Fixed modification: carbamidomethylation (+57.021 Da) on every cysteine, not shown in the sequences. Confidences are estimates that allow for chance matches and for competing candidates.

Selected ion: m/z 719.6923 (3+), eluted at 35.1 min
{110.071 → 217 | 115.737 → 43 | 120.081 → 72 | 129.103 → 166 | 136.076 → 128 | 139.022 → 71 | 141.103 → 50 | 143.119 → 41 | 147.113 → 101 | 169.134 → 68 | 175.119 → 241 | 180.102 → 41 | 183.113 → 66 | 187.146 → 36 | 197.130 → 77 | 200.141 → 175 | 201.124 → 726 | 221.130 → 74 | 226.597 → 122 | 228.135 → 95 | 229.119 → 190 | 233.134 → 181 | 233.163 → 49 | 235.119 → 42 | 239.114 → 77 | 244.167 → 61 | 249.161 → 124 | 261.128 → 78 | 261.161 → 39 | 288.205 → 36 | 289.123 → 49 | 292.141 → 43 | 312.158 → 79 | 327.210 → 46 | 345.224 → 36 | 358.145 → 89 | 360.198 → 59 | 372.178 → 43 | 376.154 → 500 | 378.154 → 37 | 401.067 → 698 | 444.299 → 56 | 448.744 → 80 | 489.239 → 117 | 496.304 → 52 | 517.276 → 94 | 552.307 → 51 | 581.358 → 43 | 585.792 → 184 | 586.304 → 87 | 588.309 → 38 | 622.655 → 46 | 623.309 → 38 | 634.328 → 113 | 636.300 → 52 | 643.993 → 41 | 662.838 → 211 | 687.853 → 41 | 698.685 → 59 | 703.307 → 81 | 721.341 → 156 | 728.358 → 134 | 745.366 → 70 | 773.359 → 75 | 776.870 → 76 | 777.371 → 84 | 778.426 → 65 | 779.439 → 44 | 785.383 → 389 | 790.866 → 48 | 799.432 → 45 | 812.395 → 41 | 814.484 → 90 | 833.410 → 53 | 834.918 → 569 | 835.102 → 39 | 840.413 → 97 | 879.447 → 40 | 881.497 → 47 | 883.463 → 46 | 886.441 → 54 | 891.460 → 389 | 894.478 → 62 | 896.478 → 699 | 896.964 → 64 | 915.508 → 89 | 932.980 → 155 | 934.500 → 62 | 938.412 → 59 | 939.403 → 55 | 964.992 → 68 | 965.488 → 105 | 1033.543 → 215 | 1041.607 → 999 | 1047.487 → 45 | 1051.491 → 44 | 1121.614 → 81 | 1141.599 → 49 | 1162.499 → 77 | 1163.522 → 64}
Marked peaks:
175.119  y1+
288.205  y2+
444.299  y4+
581.358  y5+
799.432  y7+
896.478  y8+
448.744  y8++
1033.543  y9+
517.276  y9++
634.328  y11++
662.838  y12++
728.358  y13++
785.383  y14++
834.918  y15++
891.460  y16++
964.992  y17++
229.119  b2+
376.154  b3+
489.239  b4+
588.309  b5+
879.447  y8-NH3+
776.870  y14-NH3++
932.980  y17-CH4SO++
312.158  b3-CH4SO+
358.145  b3-H2O+
201.124  a2+
233.134  internal LM[+15.9949]-CO
235.119  internal PH
261.128  internal LM[+15.9949]
292.141  internal GPH
360.198  internal M[+15.9949]IV
372.178  internal PHH
110.071  imm(H)
777.371  y14-NH3++ isotope
965.488  y17++ isotope
Shortlist:
1. DLM[+15.9949]IVNMGPHHPSMHGVLR - 99%
Molecular formula: C92H149N29O25S3 | Precursor mass error: +5.1 ppm | Explained intensity: 51% | Cleavages seen: 14 of 18 | Measured neutral mass: 2156.055 Da | Residues whose order the peaks leave open: D1-L2, P9-H10, S13-M14, G16-V17

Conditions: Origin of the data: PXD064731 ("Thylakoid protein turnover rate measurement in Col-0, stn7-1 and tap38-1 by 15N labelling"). The biological material was derived from Arabidopsis thaliana. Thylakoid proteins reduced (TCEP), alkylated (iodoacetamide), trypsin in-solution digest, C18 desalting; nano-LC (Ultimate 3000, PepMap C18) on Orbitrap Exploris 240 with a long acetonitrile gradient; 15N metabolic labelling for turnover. The sample: strain: Col-0; genotype: wild type; treatment: 15N metabolic labelling. Proteins were digested with trypsin. Spectra were acquired by HCD fragmentation; the instrument was Orbitrap Exploris 240.